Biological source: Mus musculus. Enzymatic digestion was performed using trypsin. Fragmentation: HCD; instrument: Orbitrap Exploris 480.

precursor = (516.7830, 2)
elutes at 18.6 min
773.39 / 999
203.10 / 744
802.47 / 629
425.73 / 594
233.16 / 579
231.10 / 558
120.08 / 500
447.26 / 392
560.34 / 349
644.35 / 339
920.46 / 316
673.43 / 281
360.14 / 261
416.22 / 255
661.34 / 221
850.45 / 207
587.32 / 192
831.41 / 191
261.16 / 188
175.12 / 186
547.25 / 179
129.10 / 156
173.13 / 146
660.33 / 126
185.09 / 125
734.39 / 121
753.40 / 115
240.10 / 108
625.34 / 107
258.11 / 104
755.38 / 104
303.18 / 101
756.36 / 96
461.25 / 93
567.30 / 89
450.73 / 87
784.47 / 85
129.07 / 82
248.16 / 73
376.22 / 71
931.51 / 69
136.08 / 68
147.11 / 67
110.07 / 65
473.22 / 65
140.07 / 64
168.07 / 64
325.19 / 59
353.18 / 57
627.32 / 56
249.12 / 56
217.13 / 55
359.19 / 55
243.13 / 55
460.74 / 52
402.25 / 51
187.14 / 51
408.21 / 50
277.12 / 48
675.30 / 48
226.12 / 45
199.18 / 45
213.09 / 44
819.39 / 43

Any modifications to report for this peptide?
Modifications to report: none.

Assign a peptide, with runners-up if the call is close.
TEELIAQTK, almost certain

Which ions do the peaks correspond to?
147.11 is y1, 248.16 is y2, 376.22 is y3, 447.26 is y4, 560.34 is y5, 673.43 is y6, 802.47 is y7, 931.51 is y8, 231.10 is b2, 360.14 is b3, 473.22 is b4, 129.10 is y1-18, 359.19 is y3-17, 213.09 is b2-18, 203.10 is a2